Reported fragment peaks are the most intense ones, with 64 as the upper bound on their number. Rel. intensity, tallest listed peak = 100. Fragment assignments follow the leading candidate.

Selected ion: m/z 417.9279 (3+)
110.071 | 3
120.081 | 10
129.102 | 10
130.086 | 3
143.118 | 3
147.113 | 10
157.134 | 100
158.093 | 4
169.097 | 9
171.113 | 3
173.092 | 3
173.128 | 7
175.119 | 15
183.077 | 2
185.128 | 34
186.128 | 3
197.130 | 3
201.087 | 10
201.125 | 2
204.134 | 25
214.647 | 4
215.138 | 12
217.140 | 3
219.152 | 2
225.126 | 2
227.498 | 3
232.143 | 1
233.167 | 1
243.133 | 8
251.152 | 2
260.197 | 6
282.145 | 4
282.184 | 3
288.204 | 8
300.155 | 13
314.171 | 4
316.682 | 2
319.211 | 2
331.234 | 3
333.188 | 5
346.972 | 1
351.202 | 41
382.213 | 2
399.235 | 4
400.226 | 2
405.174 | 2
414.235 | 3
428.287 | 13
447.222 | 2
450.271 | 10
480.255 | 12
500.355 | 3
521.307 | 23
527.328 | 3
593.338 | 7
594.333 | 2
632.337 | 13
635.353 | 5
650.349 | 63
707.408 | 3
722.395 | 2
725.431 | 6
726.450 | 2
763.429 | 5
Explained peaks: y1-H2O at 129.102, y1-NH3 at 130.086, a2 at 143.118, y1 at 147.113, b2 at 171.113, y4++ at 214.647, y2 at 260.197, y3 at 331.234, y4 at 428.287, b7-H2O at 707.408
Ranked matches:
#1 IGLKDPTVPAIK: good
Modifications: none
Theoretical neutral mass: 1250.7598 Da
Precursor mass error: +1.6 ppm
Share of listed intensity explained: 10%
Bonds covered: 5 of 11
Protein match: Nesprin-2 (SYNE2, F1MF78)
Location: 1459-1470
Organism: Bos taurus
Neutral mass: 1250.762 Da
Stretches of unproven order: I1-G2, L3-V8

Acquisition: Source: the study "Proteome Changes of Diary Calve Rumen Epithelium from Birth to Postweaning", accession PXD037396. Origin (species): Bos taurus. Digestion protease: trypsin. Note that the data were acquired on Q Exactive HF with HCD fragmentation.